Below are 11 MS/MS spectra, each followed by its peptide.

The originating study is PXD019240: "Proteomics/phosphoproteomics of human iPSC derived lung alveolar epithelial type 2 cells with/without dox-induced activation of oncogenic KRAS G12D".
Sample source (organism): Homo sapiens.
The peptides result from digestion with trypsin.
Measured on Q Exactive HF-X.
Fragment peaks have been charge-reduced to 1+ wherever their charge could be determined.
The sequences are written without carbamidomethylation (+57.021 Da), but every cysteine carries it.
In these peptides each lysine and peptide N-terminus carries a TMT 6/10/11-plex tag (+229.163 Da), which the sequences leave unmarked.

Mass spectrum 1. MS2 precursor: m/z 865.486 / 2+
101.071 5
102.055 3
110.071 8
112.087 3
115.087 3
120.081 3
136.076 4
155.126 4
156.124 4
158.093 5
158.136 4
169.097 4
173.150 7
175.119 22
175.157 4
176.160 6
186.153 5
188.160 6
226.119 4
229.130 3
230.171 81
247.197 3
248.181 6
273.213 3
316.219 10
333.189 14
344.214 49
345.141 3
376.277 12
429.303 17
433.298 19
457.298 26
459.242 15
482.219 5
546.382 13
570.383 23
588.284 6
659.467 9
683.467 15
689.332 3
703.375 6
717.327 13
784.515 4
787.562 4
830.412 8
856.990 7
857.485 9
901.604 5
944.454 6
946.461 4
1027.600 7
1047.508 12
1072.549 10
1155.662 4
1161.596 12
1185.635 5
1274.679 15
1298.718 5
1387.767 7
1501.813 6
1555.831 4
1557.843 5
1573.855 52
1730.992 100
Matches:
1. NILLTNEQLESAR (confidence 0.99)
Calculated mass: 1728.9573 Da | Bonds covered: 9 of 12 | Order not shown by the fragments: N6-E7, L9-E10, S11-A12
Peak assignments: 101.07 Imm-Q; 102.06 Imm-E; 112.09 Imm-R-17; 158.09 y1-17; 175.12 y1; 229.13 y2-17; 230.17 whole tag; 316.22 a1; 333.19 y3; 344.21 b1; 345.14 internal-TNE; 429.30 a2; 457.30 b2; 570.38 b3; 683.47 b4; 703.38 y6; 784.52 b5; 946.46 y8; 1027.60 b7; 1047.51 y9; 1155.66 b8

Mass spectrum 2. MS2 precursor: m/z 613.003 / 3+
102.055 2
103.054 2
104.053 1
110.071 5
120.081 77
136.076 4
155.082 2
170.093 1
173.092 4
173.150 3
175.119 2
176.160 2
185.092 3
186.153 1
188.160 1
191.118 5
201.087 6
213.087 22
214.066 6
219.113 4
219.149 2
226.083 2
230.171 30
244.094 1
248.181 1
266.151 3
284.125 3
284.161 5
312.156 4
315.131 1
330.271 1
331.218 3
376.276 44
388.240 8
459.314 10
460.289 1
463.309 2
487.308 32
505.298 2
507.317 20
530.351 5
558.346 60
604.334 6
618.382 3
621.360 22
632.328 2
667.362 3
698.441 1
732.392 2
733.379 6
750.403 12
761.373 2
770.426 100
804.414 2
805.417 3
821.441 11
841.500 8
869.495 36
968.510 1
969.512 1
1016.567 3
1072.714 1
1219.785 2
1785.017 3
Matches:
1. TGVAPDVFAENMK (confidence 0.99)
Calculated mass: 1835.9857 Da | Bonds covered: 11 of 12 | Order not shown by the fragments: P5-D6
Peak assignments: 102.06 Imm-E; 104.05 Imm-M; 120.08 Imm-F; 173.09 internal-AE-28; 185.09 internal-PD-28; 191.12 internal-FA-28; 201.09 internal-AE; 213.09 internal-PD; 219.11 internal-FA; 226.08 internal-EN-18; 230.17 whole tag; 244.09 internal-EN; 284.13 internal-APD; 312.16 internal-PDV; 315.13 internal-AEN; 331.22 b1; 376.28 y1; 388.24 b2; 459.31 a3; 487.31 b3; 507.32 y2; 530.35 a4; 558.35 b4; 604.33 y3-17; 621.36 y3; 732.39 y4-18; 733.38 y4-17; 750.40 y4; 770.43 b6; 804.41 y5-17; 821.44 y5; 841.50 a7; 869.50 b7; 968.51 y6; 969.51 y6 13C; 1016.57 b8

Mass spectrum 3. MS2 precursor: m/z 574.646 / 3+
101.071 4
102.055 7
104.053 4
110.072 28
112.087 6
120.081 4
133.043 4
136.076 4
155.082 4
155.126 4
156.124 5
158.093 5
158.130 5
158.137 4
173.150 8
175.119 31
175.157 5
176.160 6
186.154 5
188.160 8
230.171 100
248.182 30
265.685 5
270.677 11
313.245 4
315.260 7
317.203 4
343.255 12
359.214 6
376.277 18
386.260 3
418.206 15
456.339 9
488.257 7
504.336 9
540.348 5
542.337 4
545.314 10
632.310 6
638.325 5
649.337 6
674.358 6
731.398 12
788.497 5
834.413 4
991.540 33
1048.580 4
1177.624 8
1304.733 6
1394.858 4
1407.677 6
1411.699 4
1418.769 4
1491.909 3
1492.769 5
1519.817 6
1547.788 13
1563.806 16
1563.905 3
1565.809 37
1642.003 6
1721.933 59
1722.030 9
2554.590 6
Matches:
1. SLDEMEKQQR (confidence 0.90)
Calculated mass: 1720.9184 Da | Bonds covered: 5 of 9 | Order not shown by the fragments: L2-D3, M5-E6, K7-Q9
Peak assignments: 101.07 Imm-Q; 102.06 Imm-E; 104.05 Imm-M; 112.09 Imm-R-17; 158.09 y1-17; 175.12 y1; 230.17 whole tag; 317.20 b1; 545.31 b3; 674.36 b4; 788.50 y4; 1048.58 y6; 1177.62 y7; 1721.93 parent

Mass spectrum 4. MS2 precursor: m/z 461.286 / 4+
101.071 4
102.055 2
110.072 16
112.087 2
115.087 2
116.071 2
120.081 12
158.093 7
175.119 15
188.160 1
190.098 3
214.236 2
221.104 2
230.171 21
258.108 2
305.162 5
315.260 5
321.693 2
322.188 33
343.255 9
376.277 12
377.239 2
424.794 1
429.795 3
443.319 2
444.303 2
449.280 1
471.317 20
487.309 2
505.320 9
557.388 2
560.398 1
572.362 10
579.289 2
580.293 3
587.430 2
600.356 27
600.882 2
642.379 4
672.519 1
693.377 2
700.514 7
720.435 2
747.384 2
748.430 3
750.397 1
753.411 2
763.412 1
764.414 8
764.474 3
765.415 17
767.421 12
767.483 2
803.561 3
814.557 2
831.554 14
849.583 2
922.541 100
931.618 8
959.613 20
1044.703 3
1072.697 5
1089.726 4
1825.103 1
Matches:
1. KLMQLQHEK (confidence 0.99)
Calculated mass: 1841.1166 Da | Bonds covered: 8 of 8 | Order not shown by the fragments: none
Peak assignments: 101.07 Imm-Q; 102.06 Imm-E; 110.07 Imm-H; 230.17 whole tag; 321.69 y3^2; 376.28 y1; 487.31 y2-18; 505.32 y2; 587.43 b1; 600.88 b6^2; 642.38 y3; 672.52 a2; 700.51 b2; 753.41 y4-17; 803.56 a3; 831.55 b3; 931.62 a4; 959.61 b4; 1044.70 a5; 1072.70 b5

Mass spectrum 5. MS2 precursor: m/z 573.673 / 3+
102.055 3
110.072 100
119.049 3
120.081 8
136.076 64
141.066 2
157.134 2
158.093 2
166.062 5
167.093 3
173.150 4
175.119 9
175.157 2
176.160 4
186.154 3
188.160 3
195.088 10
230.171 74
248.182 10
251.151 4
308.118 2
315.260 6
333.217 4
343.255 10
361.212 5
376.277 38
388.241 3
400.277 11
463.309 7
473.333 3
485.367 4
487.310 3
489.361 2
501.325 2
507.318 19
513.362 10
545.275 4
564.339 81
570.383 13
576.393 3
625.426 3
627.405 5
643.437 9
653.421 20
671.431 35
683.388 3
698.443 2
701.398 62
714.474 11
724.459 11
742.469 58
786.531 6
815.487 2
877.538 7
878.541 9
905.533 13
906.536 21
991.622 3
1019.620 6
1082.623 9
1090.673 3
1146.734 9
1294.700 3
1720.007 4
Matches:
1. LGLGTAYIHGMK (confidence 0.99)
Calculated mass: 1717.9955 Da | Bonds covered: 11 of 11 | Order not shown by the fragments: none
Peak assignments: 110.07 Imm-H; 136.08 Imm-Y; 167.09 internal-HG-28; 195.09 internal-HG; 230.17 whole tag; 251.15 internal-IH; 315.26 a1; 343.26 b1; 376.28 y1; 400.28 b2; 485.37 a3; 507.32 y2; 513.36 b3; 564.34 y3; 570.38 b4; 643.44 a5; 653.42 b5-18; 671.43 b5; 683.39 y4-18; 701.40 y4; 714.47 a6; 724.46 b6-18; 742.47 b6; 877.54 a7; 905.53 b7

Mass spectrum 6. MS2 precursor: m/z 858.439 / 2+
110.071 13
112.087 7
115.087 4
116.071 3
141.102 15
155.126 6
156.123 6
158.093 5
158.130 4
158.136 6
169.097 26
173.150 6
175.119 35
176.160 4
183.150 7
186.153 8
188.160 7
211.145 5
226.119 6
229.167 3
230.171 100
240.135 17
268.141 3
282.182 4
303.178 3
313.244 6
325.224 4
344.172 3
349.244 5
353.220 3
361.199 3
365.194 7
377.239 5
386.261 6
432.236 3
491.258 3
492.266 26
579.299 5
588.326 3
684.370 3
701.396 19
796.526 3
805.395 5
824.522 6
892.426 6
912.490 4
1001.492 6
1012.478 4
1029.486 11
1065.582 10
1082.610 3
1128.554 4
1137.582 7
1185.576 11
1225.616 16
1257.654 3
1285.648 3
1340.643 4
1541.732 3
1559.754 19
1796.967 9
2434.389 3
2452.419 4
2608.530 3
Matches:
1. FDSPESHVGVAWR (confidence 0.99)
Calculated mass: 1714.8630 Da | Bonds covered: 11 of 12 | Order not shown by the fragments: P4-E5
Peak assignments: 110.07 Imm-H; 112.09 Imm-R-17; 158.09 y1-17; 175.12 y1; 230.17 whole tag; 344.17 y2-17; 349.24 a1; 361.20 y2; 377.24 b1; 432.24 y3; 492.27 b2; 579.30 b3; 588.33 y5; 805.40 b5; 892.43 b6; 1001.49 a7; 1029.49 b7; 1128.55 b8; 1137.58 y10; 1185.58 b9

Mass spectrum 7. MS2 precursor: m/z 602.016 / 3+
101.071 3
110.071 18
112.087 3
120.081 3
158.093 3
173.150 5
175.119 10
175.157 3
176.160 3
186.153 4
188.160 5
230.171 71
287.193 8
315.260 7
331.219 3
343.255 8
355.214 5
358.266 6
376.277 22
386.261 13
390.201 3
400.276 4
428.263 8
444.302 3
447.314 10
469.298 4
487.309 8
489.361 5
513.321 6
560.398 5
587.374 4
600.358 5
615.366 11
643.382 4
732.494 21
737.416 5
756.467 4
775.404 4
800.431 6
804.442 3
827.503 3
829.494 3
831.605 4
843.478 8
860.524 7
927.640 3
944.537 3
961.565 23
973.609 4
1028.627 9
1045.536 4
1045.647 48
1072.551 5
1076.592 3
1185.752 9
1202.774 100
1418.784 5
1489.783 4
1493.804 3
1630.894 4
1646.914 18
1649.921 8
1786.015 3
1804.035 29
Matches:
1. GVTQIDNDLKSR (confidence 0.99)
Calculated mass: 1803.0256 Da | Bonds covered: 8 of 11 | Order not shown by the fragments: N7-D8, L9-S11
Peak assignments: 101.07 Imm-Q; 112.09 Imm-R-17; 158.09 y1-17; 175.12 y1; 230.17 whole tag; 287.19 b1; 358.27 a2; 386.26 b2; 469.30 b3-18; 487.31 b3; 587.37 a4; 615.37 b4; 732.49 y4; 843.48 b6; 944.54 y6-17; 961.57 y6; 1072.55 b8; 1076.59 y7; 1418.78 y10; 1804.04 parent

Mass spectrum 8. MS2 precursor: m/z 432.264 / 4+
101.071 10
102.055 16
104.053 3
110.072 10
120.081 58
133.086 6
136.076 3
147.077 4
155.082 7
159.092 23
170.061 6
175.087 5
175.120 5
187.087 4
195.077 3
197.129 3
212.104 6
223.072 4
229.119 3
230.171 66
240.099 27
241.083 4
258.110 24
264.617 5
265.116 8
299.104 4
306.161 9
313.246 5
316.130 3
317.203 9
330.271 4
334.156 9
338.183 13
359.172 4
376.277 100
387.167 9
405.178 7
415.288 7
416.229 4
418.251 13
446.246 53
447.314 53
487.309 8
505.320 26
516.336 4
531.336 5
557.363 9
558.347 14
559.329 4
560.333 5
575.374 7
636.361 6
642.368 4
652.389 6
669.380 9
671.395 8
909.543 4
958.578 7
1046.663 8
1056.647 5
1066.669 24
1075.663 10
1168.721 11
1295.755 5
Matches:
1. SELTGKFEK (confidence 0.99)
Calculated mass: 1725.0281 Da | Bonds covered: 7 of 8 | Order not shown by the fragments: G5-K6
Peak assignments: 102.06 Imm-E; 120.08 Imm-F; 230.17 whole tag; 317.20 b1; 376.28 y1; 418.25 a2; 446.25 b2; 487.31 y2-18; 505.32 y2; 516.34 internal-TGK; 531.34 a3; 559.33 b3; 642.37 b4-18; 652.39 y3; 1056.65 b6-18; 1066.67 y5

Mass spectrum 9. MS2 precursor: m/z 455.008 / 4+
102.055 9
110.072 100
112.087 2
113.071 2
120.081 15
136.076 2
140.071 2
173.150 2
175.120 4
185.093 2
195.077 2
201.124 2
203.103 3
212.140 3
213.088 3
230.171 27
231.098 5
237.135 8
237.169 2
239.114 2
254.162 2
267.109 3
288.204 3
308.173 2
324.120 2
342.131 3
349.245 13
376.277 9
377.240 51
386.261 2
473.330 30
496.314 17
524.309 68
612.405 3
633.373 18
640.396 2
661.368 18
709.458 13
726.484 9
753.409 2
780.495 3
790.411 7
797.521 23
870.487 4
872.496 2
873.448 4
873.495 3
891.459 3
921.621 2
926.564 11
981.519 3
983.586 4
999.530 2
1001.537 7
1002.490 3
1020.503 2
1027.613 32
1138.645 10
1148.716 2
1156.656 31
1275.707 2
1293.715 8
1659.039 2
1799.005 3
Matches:
1. FFHETEAPRPK (confidence 0.99)
Calculated mass: 1816.0037 Da | Bonds covered: 9 of 10 | Order not shown by the fragments: P8-R9
Peak assignments: 102.06 Imm-E; 110.07 Imm-H; 112.09 Imm-R-17; 120.08 Imm-F; 203.10 internal-ET-28; 213.09 internal-ET-18; 230.17 whole tag; 231.10 internal-ET; 237.17 y2^2; 239.11 internal-HE-28; 254.16 internal-PR; 267.11 internal-HE; 349.25 a1; 376.28 y1; 377.24 b1; 473.33 y2; 496.31 a2; 524.31 b2; 612.41 y3-17; 633.37 a3; 661.37 b3; 709.46 y4-17; 726.48 y4; 780.50 y5-17; 790.41 b4; 797.52 y5; 873.45 b5-18; 891.46 b5; 926.56 y6; 1002.49 b6-18; 1020.50 b6; 1027.61 y7; 1138.65 y8-18; 1156.66 y8; 1275.71 y9-18; 1293.72 y9

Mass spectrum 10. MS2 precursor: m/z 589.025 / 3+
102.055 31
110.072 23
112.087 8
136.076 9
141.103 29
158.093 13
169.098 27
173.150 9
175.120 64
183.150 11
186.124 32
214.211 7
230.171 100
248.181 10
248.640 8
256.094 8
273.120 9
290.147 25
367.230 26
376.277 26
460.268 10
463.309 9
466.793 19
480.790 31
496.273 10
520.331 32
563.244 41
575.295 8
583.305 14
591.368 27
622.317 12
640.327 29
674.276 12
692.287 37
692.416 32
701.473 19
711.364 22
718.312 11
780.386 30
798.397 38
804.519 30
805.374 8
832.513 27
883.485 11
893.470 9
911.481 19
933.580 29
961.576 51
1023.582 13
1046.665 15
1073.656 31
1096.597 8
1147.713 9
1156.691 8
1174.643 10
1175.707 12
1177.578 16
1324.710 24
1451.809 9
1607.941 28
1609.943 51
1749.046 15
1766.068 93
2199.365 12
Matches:
1. KNMQLTAGSK (confidence 0.99)
Calculated mass: 1764.0536 Da | Bonds covered: 8 of 9 | Order not shown by the fragments: K1-N2
Peak assignments: 230.17 whole tag; 376.28 y1; 463.31 y2; 480.79 b4^2; 520.33 y3; 591.37 y4; 692.42 y5; 701.47 b2; 804.52 a3; 832.51 b3; 1073.66 b5; 1156.69 b6-18

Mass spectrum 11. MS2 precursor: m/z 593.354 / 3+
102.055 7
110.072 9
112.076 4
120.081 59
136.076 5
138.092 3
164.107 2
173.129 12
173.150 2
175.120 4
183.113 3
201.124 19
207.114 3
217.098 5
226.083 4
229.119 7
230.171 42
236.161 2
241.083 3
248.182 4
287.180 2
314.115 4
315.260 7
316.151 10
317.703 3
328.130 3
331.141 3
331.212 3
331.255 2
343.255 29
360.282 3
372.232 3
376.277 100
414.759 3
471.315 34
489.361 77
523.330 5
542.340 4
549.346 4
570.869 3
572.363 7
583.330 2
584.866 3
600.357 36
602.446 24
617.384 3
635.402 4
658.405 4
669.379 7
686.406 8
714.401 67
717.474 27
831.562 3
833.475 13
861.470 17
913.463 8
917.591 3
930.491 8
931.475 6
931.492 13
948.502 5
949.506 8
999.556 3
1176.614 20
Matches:
1. LQENFSLDLLK (confidence 0.99)
Calculated mass: 1777.0391 Da | Bonds covered: 10 of 10 | Order not shown by the fragments: none
Peak assignments: 102.06 Imm-E; 120.08 Imm-F; 173.13 internal-SL-28; 183.11 internal-SL-18; 201.12 internal-SL; 229.12 internal-LD; 230.17 whole tag; 315.26 a1; 316.15 internal-SLD; 343.26 b1; 376.28 y1; 471.32 b2; 489.36 y2; 572.36 a3; 583.33 b3-17; 600.36 b3; 602.45 y3; 686.41 a4; 714.40 b4; 717.47 y4; 833.48 a5; 861.47 b5; 917.59 y6; 930.49 b6-18; 931.48 b6-17; 948.50 b6; 1176.61 b8